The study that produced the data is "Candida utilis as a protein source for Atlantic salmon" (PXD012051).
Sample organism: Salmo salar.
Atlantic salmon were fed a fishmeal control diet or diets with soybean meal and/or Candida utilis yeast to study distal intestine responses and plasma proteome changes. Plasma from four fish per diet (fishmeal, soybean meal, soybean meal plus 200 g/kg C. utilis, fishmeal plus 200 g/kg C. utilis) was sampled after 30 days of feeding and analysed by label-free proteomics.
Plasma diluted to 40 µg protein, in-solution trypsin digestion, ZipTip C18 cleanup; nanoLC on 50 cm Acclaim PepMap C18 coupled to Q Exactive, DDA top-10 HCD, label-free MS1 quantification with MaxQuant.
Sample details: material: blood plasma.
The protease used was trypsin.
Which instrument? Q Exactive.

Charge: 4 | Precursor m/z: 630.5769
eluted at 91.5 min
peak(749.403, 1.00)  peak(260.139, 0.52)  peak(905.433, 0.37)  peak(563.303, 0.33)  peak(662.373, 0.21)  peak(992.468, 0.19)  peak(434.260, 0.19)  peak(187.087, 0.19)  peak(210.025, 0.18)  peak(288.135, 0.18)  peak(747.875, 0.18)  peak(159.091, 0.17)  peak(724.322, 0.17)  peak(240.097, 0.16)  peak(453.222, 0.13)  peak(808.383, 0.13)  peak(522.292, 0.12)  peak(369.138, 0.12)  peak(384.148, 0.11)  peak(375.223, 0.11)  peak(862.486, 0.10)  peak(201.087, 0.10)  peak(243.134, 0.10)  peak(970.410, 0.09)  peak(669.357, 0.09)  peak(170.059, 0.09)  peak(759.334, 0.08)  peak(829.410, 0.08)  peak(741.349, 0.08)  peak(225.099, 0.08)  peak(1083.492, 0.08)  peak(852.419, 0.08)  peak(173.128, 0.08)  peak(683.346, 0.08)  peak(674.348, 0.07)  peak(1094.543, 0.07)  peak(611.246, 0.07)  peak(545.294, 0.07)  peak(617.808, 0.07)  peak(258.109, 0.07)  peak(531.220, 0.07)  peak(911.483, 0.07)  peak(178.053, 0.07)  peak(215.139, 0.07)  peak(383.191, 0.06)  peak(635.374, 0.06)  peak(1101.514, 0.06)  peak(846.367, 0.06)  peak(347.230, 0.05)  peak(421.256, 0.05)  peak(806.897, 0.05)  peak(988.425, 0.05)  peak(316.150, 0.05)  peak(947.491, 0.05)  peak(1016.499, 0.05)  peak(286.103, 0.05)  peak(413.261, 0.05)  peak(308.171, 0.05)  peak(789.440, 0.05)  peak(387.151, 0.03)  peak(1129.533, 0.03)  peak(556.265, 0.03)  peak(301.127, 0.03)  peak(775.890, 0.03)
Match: AEADHSLKLEGTLEYISVESSIK
Estimated probability: 0.99
Also possible: none
Modified residues: none | Elemental formula: C110H179N27O40 | Cleavages seen: 13 of 22 | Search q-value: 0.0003 | Residues whose order the peaks leave open: A1-E2, A3-D4, H5-S6, L9-E10, G11-E14, S21-K23
Annotated peaks: 201.087 [b2], 215.139 [int. TL], 225.099 [int. HS], 243.134 [int. LE], 316.150 [int. SVE], 347.230 [y3], 369.138 [b4-H2O], 387.151 [b4], 434.260 [y4], 545.294 [y5-H2O], 563.303 [y5], 611.246 [b6], 617.808 [b12-H2O++], 662.373 [y6], 674.348 [b13-H2O++], 724.322 [b7], 747.875 [b14++], 749.403 [y7], 829.410 [b15++], 852.419 [b8], 862.486 [y8], 947.491 [b9-H2O], 1094.543 [b10]
Apparently also in the isolation window: TWEQEMYHGLIHSPGNDFIDK [z=4] - 288.135 [b2], 375.223 [y3], 522.292 [y4], 808.383 [y7], 905.433 [y8], 992.468 [y9], 1129.533 [y10]